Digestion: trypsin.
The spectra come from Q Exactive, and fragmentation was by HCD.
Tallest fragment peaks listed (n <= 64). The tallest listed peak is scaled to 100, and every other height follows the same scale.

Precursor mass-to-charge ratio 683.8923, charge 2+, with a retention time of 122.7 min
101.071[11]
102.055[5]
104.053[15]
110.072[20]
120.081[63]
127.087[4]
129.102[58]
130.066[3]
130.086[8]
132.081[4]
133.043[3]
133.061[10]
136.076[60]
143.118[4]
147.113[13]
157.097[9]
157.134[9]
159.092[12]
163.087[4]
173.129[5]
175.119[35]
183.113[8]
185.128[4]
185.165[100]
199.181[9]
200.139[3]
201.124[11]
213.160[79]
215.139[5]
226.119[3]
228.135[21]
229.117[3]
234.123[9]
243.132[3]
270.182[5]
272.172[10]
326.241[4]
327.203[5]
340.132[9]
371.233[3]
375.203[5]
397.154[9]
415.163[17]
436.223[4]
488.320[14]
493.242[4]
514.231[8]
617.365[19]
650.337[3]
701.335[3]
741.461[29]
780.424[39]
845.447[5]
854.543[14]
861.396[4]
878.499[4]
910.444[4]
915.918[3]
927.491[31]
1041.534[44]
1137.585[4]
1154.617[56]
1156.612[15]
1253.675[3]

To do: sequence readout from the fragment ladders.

The precursor has m/z 683.8923 and charge 2+, which gives a neutral mass of 1365.770 Da.

For the y series, read from the C-terminus and start from water plus a proton (19.018):
y1 175.119: +156.101 = R
y? 488.320: +313.201 = a gap that this step does not resolve
y? 617.365: +129.045 = E
y? 780.424: +163.059 = Y
y? 927.491: +147.067 = F
y? 1041.534: +114.043 = N
y? 1154.617: +113.083 = L/I
y? 1253.675: +99.058 = V
Remaining mass between the last y ion and MH+: 113.10 = L/I

The b ions, taken from the N-terminus, build up from a proton (1.007):
b2 213.160: +212.153 = a mass that would fit L/I + V
b3 326.241: +113.081 = L/I

These singly charged ions give only part of the sequence: LVLNFYE[313.201]R. Each L may be isoleucine.

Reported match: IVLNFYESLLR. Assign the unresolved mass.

313.201 = SLL (calculated 313.200)
The peptide's calculated mass is 1365.766 Da.

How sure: 0.99
Peak identities:
ion	m/z
imm. E	102.055
imm. F	120.081
imm. Y	136.076
internal SL-CO	173.129
y1	175.119
internal SL-H2O	183.113
a2	185.165
internal LN-CO	200.139
internal SL	201.124
b2	213.160
internal LN	228.135
b3	326.241
internal VLN	327.203
internal LNF	375.203
y4	488.320
y5	617.365
y6	780.424
y7	927.491
y8	1041.534
y9-NH3	1137.585
y9	1154.617
y10	1253.675